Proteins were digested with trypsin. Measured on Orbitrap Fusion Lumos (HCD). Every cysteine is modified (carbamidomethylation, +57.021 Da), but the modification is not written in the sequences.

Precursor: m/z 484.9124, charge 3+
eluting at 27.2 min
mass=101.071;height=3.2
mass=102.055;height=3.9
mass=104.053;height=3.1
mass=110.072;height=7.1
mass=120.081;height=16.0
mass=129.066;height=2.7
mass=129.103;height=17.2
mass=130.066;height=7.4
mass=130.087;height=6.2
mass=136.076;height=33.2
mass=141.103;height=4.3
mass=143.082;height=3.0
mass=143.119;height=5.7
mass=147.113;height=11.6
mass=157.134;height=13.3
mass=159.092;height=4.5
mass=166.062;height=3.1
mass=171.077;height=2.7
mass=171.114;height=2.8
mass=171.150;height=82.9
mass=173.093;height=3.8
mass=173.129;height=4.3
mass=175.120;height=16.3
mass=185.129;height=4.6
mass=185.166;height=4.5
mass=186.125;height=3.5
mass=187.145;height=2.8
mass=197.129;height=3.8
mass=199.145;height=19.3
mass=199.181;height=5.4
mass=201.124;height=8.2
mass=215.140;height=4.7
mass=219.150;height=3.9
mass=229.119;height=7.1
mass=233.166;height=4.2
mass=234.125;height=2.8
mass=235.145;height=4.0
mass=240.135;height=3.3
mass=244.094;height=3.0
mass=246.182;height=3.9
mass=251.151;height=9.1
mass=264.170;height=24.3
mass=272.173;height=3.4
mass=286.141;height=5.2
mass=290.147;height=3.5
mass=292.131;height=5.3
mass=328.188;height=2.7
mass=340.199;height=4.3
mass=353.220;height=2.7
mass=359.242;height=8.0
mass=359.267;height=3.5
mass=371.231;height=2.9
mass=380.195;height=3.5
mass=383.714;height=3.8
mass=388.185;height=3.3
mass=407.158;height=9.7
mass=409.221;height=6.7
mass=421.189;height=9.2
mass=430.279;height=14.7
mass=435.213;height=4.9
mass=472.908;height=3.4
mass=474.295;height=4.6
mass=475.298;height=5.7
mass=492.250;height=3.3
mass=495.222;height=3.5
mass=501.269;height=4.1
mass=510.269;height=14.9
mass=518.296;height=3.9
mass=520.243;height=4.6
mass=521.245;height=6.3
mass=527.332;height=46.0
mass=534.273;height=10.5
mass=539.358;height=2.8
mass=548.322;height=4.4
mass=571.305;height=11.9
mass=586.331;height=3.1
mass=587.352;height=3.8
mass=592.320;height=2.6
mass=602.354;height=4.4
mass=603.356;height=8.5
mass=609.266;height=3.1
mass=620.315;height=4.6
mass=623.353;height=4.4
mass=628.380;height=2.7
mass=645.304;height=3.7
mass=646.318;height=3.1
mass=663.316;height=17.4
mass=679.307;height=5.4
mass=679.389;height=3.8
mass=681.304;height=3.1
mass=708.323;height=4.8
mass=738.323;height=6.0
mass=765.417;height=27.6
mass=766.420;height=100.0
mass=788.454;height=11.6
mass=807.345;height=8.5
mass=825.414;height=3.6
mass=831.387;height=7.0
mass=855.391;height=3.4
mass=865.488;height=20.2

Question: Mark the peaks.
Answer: {"y1": 175.12, "y3": 359.24, "y4": 430.28, "y5": 527.33, "y5²⁺": 264.17, "y6": 628.38, "b2": 251.15, "b3": 380.20, "b4": 495.22, "b5": 681.30, "b6": 738.32, "b7-H2O": 807.35, "imm. E": 102.06, "imm. H": 110.07, "imm. W": 159.09}

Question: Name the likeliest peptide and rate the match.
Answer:
  IHEDWGSTPAAIR, probability 99%

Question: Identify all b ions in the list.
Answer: b2, b3, b4, b5 and b6.

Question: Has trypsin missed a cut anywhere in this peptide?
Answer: The peptide contains none.

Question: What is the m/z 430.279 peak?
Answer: At m/z 430.279 the ion is y4, which denotes the last 4 residues (AAIR), charge 1+.

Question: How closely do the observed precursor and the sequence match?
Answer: Using the theoretical m/z of 484.9125, one obtains an error of -0.2 ppm.